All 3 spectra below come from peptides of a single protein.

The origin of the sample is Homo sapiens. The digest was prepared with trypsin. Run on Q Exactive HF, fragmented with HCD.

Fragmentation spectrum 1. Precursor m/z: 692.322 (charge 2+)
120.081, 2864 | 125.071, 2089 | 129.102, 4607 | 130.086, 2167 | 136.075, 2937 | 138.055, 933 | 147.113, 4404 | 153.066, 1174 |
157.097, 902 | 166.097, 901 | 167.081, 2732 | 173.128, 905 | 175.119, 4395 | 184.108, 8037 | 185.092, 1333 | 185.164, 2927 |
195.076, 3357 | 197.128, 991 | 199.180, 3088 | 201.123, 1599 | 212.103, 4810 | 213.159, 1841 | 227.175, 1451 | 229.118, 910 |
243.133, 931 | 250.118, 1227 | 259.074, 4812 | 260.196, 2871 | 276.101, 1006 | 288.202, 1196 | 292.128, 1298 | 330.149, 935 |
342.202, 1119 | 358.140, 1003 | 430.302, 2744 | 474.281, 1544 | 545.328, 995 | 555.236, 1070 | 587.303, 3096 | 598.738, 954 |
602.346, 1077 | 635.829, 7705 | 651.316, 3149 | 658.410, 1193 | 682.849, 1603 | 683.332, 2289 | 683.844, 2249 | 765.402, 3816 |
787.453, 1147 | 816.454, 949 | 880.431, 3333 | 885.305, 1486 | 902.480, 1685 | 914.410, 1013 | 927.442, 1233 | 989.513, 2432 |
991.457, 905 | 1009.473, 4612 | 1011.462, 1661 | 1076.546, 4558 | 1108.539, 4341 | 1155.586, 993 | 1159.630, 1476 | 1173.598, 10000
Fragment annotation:
y1: 175.119
y2: 288.202
y3: 474.281
y4: 602.346
y5: 765.402
y6: 880.431
y7: 1009.473
y8: 1108.539
b2: 276.101
y7-18: 991.457
b2-17: 259.074
b3-17: 358.140
b5-64: 555.236
imm. Y: 136.075
Ranking:
1. QM(+15.99)VEDYQWLR	0.99
Likely interfering peptide: NPPSSDELDGIIK [z=2] - y1 147.113, b2 212.103, y2 260.196, y4 430.302, y5 545.328, y6 658.410, y7 787.453, y8 902.480, y9 989.513, y10 1076.546, y11 1173.598

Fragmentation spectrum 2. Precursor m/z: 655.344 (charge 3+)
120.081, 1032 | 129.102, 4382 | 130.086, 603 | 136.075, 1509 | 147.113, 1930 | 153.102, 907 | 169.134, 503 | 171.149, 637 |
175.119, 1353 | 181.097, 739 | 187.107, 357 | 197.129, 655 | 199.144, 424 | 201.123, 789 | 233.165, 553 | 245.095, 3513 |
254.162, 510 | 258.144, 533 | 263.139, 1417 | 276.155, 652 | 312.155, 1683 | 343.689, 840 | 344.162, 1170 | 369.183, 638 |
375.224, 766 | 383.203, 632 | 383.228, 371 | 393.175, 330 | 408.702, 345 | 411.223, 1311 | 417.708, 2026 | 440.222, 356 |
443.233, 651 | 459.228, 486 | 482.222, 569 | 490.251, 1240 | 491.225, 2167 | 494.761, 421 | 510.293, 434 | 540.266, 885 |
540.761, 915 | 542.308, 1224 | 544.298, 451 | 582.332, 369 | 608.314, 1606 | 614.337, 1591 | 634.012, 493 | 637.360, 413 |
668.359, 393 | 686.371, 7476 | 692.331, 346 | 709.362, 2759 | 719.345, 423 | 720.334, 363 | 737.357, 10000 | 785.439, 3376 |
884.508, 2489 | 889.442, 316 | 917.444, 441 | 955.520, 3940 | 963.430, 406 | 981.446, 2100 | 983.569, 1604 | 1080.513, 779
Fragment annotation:
y1: 147.113
y2: 276.155
y3: 375.224
y4: 490.251
y6: 686.371
y6(2+): 343.689
y7: 785.439
y8: 884.508
y9: 983.569
y11(2+): 614.337
b2: 254.162
b3: 383.203
b4: 440.222
b6: 608.314
b7: 737.357
b7(2+): 369.183
b8(2+): 417.708
b9: 981.446
b9(2+): 491.225
b10: 1080.513
b10(2+): 540.761
y1-18: 129.102
y1-17: 130.086
y2-18: 258.144
y6-18: 668.359
y11-64(2+): 582.332
b7-18: 719.345
b7-17: 720.334
b8-18(2+): 408.702
b9-64: 917.444
b9-18: 963.430
b9-18(2+): 482.222
a7: 709.362
parent-64(3+): 634.012
internal VP-28: 169.134
internal VV-28: 171.149
internal VP: 197.129
internal VV: 199.144
internal PM(+15.99): 245.095
internal PVD: 312.155
internal PM(+15.99)V: 344.162
internal VPVD: 411.223
internal PM(+15.99)VV: 443.233
internal PVDVE: 540.266
Ranking:
1. RPEGPAEPM(+15.99)VVVPVDVEK	0.99

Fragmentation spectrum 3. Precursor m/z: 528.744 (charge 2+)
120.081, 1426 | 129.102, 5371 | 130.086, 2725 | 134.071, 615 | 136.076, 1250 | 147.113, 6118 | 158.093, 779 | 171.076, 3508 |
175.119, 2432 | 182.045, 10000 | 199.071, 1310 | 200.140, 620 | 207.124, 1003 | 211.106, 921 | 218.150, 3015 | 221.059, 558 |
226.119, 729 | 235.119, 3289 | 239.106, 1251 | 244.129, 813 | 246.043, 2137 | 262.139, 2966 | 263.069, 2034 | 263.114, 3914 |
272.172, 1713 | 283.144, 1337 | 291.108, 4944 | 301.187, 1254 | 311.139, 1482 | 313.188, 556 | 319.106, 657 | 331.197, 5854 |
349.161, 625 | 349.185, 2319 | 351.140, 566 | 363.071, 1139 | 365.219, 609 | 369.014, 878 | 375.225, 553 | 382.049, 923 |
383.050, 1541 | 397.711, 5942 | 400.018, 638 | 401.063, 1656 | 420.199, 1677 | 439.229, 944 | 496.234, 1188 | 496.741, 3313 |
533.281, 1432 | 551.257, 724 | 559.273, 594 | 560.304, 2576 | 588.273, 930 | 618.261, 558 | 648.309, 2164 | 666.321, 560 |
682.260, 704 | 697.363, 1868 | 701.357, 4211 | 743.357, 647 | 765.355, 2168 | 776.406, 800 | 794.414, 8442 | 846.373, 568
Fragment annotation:
y1: 147.113
y2: 262.139
y3: 375.225
y5: 560.304
y6: 697.363
y6(2+): 349.185
y7: 794.414
y7(2+): 397.711
b2: 263.069
b6: 682.260
y1-18: 129.102
y1-17: 130.086
y2-18: 244.129
y7-18: 776.406
b2-64: 199.071
b6-64: 618.261
b8-64: 846.373
parent-64(2+): 496.741
internal PHN: 349.161
internal PHNA: 420.199
internal PHNAL: 533.281
internal PHNALD: 648.309
Ranking:
1. DM(+15.99)PHNALDK	0.99

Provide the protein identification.
Protein-tyrosine kinase 2-beta (PTK2B, Q14289).

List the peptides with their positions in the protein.
RPEGPAEPMVVVPVDVEK (18-35), DMPHNALDK (189-197), QMVEDYQWLR (814-823).

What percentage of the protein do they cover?
37 of 1009 residues; coverage 4%.